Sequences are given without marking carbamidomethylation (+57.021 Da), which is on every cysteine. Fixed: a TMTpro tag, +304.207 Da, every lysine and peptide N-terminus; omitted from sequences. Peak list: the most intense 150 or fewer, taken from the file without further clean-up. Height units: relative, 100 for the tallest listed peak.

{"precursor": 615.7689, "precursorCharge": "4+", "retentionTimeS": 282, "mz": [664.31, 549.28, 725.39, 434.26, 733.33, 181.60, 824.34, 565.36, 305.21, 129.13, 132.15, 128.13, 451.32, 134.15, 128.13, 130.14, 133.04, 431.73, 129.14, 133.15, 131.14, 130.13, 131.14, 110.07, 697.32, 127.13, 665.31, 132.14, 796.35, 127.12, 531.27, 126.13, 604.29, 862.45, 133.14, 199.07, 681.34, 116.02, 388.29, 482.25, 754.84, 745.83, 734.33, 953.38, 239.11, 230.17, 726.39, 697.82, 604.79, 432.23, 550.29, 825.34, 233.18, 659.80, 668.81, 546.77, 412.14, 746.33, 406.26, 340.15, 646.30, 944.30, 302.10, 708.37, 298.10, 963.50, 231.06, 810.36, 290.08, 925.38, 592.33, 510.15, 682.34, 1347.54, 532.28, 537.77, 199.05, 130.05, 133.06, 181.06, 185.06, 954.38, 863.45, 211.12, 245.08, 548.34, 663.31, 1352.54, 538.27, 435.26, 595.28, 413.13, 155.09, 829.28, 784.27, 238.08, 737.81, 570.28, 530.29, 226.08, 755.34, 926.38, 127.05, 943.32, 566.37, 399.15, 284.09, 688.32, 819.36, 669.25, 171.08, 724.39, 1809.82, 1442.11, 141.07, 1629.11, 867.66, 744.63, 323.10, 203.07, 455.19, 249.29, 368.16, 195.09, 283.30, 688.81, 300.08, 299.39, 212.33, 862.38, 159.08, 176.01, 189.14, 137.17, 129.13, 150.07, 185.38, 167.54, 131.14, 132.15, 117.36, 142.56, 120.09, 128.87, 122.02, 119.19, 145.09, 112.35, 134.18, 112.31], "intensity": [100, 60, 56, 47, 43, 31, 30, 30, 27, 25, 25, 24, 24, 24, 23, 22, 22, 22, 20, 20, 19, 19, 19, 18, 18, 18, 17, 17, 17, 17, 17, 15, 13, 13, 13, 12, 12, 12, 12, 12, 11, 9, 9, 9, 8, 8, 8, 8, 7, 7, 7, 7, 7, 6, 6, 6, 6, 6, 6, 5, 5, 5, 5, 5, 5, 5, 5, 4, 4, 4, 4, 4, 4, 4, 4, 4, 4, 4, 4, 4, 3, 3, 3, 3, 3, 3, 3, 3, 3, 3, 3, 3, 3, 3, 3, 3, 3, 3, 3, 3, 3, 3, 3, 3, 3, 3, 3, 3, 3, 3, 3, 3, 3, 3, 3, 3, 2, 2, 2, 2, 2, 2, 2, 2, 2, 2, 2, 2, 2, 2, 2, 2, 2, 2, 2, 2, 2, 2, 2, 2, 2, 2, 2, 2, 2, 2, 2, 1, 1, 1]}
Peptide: EDDCENGEDETHCNK (very strong, 99%)
Molecular formula: C84[13C]14H152N24[15N]4O41S2
Monoisotopic mass: 2459.0462 Da
Error: +0.1 ppm
Bond coverage: 14 of 14
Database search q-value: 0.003
From protein: Prolow-density lipoprotein receptor-related protein 1 (Lrp1, Q91ZX7)
Species: Mus musculus
Residues the ladder does not order: none
Identified fragments:
110.07	Imm-H
126.13	tag reporter
127.12	tag reporter
127.13	tag reporter
128.13	tag reporter
128.13	tag reporter
129.13	tag reporter
129.13	tag reporter
129.14	tag reporter
130.13	tag reporter
130.14	tag reporter
131.14	tag reporter
131.14	tag reporter
131.14	tag reporter
132.14	tag reporter
132.15	tag reporter
132.15	tag reporter
133.04	Imm-C(cam)
133.14	tag reporter
133.15	tag reporter
134.15	tag reporter
203.07	DD-CO internal
211.12	TH-CO internal
231.06	DD internal
239.11	TH internal
245.08	ED internal
284.09	GED-H2O internal
290.08	CE internal
298.10	HC internal
302.10	GED internal
305.21	cleaved tag
368.16	ETH internal
399.15	THC internal
406.26	a1
412.14	HCN internal
431.73	y4++
432.23	y4++ isotope
434.26	b1
435.26	b1 isotope
451.32	y1
482.25	y5++
531.27	b2-H2O
532.28	b2-H2O isotope
537.77	y6-H2O++
538.27	y6-H2O++ isotope
546.77	y6++
548.34	y2-NH3
549.28	b2
550.29	b2 isotope
565.36	y2
566.37	y2 isotope
595.28	y7-H2O++
604.29	y7++
604.79	y7++ isotope
646.30	b3-H2O
659.80	y8-H2O++
664.31	b3
665.31	b3 isotope
668.81	y8++
688.32	y9-H2O++
688.81	y9-H2O++ isotope
697.32	y9++
697.82	y9++ isotope
708.37	y3-NH3
725.39	y3
726.39	y3 isotope
745.83	y10-NH3++
746.33	y10-NH3++ isotope
796.35	a4
810.36	y11-NH3++
824.34	b4
825.34	b4 isotope
862.45	y4
863.45	y4 isotope
925.38	a5
926.38	a5 isotope
953.38	b5
954.38	b5 isotope
963.50	y5

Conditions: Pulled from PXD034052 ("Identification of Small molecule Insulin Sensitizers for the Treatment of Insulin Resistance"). Source organism: Mus musculus. The enzyme used for digestion was trypsin. The spectra come from Orbitrap Eclipse, and fragmentation was by HCD.